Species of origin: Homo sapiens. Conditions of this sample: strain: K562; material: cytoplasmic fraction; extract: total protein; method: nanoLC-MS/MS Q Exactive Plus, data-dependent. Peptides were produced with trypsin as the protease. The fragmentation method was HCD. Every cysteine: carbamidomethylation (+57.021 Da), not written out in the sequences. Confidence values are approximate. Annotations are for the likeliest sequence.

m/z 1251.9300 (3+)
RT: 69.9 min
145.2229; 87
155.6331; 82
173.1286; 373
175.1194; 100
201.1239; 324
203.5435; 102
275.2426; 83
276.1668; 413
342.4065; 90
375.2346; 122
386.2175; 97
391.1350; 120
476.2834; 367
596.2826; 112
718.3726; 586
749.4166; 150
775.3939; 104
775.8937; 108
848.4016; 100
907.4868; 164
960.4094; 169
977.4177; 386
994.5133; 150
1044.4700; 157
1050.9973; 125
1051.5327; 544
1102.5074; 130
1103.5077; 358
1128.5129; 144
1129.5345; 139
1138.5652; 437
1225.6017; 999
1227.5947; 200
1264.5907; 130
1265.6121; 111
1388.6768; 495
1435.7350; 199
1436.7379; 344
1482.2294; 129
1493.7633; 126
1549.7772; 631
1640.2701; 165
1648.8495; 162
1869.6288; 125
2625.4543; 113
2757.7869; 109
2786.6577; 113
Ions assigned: 175.1194: y1 +R; 276.1668: y2 +T; 375.2346: y3 +V; 476.2834: y4 +T; 749.4166: y7 +SSV; 907.4868: y9 +SA; 994.5133: y10 +S; 1051.5327: y11 +G; 1138.5652: y12 +S; 1225.6017: y13 +S; 1435.7350: y15 +PI; 718.3726: y15++; 1549.7772: y17 +GG; 775.3939: y17++; 1648.8495: y18 +V; 1388.6768: y31++; 1640.2701: y36++; 201.1239: b2 +TV; 977.4177: b9; 1102.5074: b23++; 1264.5907: b27++; 1044.4700: b22-NH3++; 173.1286: a2; 775.8937: y17++ 13C; 1436.7379: y15 13C
Interpretation: TVLCGTCGQPADKASASGSGAQVGGPISSGSSASSVTVTR via the M+1 peak - 0.90
Modified residues: only the fixed ones
Formula: C150H254N48O60S2
Calculated mass: 3751.7741 Da
Bond coverage: 16 of 39
Organism: Homo sapiens
Neutral mass: 3752.768 Da (M+1 peak)
Stretches of unproven order: T1-V2, L3-C4, G5-Q9, P10-Q22, P26-I27, S32-A33, S34-V36